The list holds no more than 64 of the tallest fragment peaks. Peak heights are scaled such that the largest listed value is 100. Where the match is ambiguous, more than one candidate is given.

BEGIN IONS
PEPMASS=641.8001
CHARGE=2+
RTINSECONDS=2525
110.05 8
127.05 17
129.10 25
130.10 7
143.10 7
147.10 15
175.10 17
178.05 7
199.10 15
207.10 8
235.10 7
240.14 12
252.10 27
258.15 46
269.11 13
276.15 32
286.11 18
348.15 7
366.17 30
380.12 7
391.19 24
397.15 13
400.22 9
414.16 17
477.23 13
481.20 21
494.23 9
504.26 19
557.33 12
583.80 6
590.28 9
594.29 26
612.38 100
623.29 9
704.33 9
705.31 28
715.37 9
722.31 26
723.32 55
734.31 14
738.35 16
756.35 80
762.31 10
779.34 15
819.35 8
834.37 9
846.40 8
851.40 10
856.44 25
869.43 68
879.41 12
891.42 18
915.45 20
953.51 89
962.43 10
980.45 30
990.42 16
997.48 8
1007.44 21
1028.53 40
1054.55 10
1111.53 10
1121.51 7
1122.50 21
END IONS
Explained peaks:
y2 +EK: 276.15
y3 +D: 391.19
y4 +I: 504.26
y6 +DH: 756.35
y7 +I: 869.43
y8 +Q: 997.48
y9 +N: 1111.53
b3 +(cam)-NNQ: 414.16
b6 +IDH: 779.34
b8 +ID: 1007.44
y2-H2O: 258.15
y6-H2O: 738.35
y8-NH3: 980.45
b3-NH3: 397.15
b6-NH3: 762.31
b8-NH3: 990.42
internal-DHID: 481.20
Candidate: (cam)-NNQIDHIDEK
Confidence: high, 85%
PTMs: carbamidomethylation on the N-terminus; Formula: C52H83N17O21; Monoisotopic mass: 1281.5949 Da; Explained intensity: 34%; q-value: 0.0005; Protein match: Lumican (LUM, P51884); Measured neutral mass: 1281.586 Da

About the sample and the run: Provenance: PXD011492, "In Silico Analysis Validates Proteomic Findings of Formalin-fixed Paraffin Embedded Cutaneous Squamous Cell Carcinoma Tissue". Species sampled: Homo sapiens. The sample: material: skin tissue, formalin-fixed paraffin-embedded, laser-capture microdissected; clinical group: cutaneous squamous cell carcinoma tumor. Proteolysis was carried out with trypsin. Instrument of acquisition: LTQ Orbitrap.